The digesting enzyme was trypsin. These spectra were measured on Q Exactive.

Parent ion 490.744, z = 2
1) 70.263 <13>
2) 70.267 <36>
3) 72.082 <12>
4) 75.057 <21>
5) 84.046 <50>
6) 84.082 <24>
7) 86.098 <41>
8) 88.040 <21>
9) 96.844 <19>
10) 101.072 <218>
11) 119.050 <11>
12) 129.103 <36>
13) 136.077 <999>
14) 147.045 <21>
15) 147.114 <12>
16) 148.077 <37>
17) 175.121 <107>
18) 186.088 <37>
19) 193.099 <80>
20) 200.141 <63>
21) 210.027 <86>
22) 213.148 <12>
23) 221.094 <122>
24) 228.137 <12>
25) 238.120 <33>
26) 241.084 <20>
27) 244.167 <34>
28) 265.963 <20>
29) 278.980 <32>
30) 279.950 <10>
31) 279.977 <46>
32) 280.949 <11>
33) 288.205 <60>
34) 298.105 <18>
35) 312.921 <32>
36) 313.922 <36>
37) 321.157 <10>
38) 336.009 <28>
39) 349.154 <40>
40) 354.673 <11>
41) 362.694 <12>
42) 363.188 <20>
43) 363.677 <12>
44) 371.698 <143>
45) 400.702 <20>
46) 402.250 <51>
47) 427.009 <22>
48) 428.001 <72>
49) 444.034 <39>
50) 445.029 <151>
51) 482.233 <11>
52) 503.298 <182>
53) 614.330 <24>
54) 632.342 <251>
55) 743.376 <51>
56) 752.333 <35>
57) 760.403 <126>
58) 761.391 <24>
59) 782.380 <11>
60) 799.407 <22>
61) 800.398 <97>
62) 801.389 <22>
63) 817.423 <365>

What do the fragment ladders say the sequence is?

Since the precursor at m/z 490.744 has charge 2+, its neutral mass is 979.473 Da.

y ladder, starting at 19.018 for water plus a proton, read from the C-terminus:
y1 175.121: +156.103 = R
y2 288.205: +113.084 = L/I
y3 402.250: +114.045 = N
y4 503.298: +101.048 = T
y5 632.342: +129.044 = E
y6 760.403: +128.061 = Q
y7 817.423: +57.020 = G
Last y ion to MH+: 163.06 = Y

b ions, from the N-terminus, starting at a proton (1.007):
b2 221.094: +220.087 = perhaps G + Y (order unknown)
b3 349.154: +128.060 = Q

The peptide that matches is YGQETNIR, with a calculated mass of 979.472 Da. The steps do not tell L from I, so the letters chosen there are not shown by the ladders.

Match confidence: very strong
Peak labels: y1 (175.12), y2 (288.21), y3 (402.25), y4 (503.30), y5 (632.34), y6 (760.40), y7 (817.42), b2 (221.09), b3 (349.15), y5-H2O (614.33), y6-NH3 (743.38), y6-H2O++ (371.70), y7-H2O (799.41), y7-NH3 (800.40), y7-NH3++ (400.70), a2 (193.10), a3 (321.16), precursor-NH3++ (482.23), GQ internal (186.09), NI-CO internal (200.14), NI internal (228.14), E-H2O immonium (84.05), L/I immonium (86.10), Q immonium (101.07), Y immonium (136.08)